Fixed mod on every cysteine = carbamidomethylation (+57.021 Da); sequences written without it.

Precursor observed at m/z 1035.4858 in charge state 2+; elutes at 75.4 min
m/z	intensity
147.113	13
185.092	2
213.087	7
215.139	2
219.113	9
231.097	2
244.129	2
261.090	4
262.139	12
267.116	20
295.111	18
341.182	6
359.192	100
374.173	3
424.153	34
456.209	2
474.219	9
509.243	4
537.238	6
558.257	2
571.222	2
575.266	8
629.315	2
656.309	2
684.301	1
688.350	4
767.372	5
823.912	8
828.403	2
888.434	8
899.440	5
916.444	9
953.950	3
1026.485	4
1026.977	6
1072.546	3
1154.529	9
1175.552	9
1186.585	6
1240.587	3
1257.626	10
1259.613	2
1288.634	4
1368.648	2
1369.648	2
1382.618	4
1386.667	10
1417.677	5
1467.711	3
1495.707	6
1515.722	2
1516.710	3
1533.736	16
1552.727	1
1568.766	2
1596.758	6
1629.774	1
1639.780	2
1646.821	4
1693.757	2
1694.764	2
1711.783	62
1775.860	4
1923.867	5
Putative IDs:
- YMEIFEANRPMLTDPDK | 99%
Chemical formula: C91H140N22O29S2 | Monoisotopic mass: 2068.9598 Da | Intensity explained: 92% | Stretches of unproven order: P10-M11
Fragment assignments: y1 = 147.113, y2 = 262.139, y3 = 359.192, y4 = 474.219, y5 = 575.266, y6 = 688.350, y8 = 916.444, y9 = 1072.546, y10 = 1186.585, y11 = 1257.626, y11 2+ = 629.315, y12 = 1386.667, y13 = 1533.736, y13 2+ = 767.372, y14 = 1646.821, y14 2+ = 823.912, y15 = 1775.860, y15 2+ = 888.434, y16 2+ = 953.950, b2 = 295.111, b3 = 424.153, b4 = 537.238, b5 = 684.301, b9 = 1154.529, b11 = 1382.618, b12 = 1495.707, b13 = 1596.758, b14 = 1711.783, b16 = 1923.867, y2-H2O = 244.129, y3-H2O = 341.182, y4-H2O = 456.209, y11-NH3 = 1240.587, y12-H2O = 1368.648, y12-NH3 = 1369.648, y13-H2O = 1515.722, y13-NH3 = 1516.710, b14-H2O = 1693.757, b14-NH3 = 1694.764, a2 = 267.116, a4 = 509.243, a5 = 656.309, a12 = 1467.711, a13 = 1568.766, precursor-H2O 2+ = 1026.485, precursor-NH3 2+ = 1026.977, internal DP-CO = 185.092, internal DP = 213.087, internal LT = 215.139, internal ME = 261.090, internal MEI = 374.173, internal PMLTD = 558.257

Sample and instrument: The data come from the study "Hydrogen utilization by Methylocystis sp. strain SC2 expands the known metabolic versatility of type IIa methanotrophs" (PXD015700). The analysed material came from Methylocystis hydrogenophila. Experimental condition: strain: SC2; material: cells. Peptides were produced with trypsin as the protease. Measurements were performed with Q Exactive as the instrument.